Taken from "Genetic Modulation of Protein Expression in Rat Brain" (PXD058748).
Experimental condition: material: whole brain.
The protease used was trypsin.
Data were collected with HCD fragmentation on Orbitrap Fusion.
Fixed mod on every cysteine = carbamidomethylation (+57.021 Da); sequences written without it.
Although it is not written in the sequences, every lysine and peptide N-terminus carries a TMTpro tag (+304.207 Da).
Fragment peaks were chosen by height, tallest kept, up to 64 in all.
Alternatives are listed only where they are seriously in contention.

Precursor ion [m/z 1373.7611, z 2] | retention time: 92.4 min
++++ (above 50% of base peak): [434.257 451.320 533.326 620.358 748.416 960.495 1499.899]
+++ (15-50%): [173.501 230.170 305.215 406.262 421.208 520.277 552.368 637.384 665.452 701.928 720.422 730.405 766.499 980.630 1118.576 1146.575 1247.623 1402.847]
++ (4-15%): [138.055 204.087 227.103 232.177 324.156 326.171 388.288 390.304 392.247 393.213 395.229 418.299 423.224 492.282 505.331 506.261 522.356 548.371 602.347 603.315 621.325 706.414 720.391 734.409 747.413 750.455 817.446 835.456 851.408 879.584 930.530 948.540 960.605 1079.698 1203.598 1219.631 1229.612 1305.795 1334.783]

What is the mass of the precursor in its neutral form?
A neutral mass of 2745.508 Da follows from (m/z − 1.00728) × 2.

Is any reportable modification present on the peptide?
No reportable modification.

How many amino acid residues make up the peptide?
A total of 19 residues.

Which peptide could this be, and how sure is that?
* EVSQPDWTPPPEVTLTLTK [99%]

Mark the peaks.
b(4) 748.42, b(1) 434.26, y(1) 451.32, y(11) 1499.90, b(6) 960.50, b(2) 533.33, b(3) 620.36, y(2) 552.37, b(4)-18 730.41, intact tag 305.22, a(4) 720.42, y(4) 766.50, b(8) 1247.62, y(10) 1402.85, y(3) 665.45, int. PPPEV 520.28, b(7) 1146.58, a(1) 406.26, y(6) 980.63, a(7) 1118.58, int. PPPE 421.21, y(10)^2 701.93, y(9) 1305.80, b(3)-18 602.35, int. PPEV 423.22, y(5) 879.58, b(8)-18 1229.61, a(2) 505.33, y(11)^2 750.46, int. PPPEVT 621.33, int. PPE 324.16, int. PEV 326.17, y(7) 1079.70, int. PE 227.10, a(8) 1219.63, int. TPPP 393.21

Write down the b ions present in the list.
b1, b2, b3, b4, b6, b7 and b8.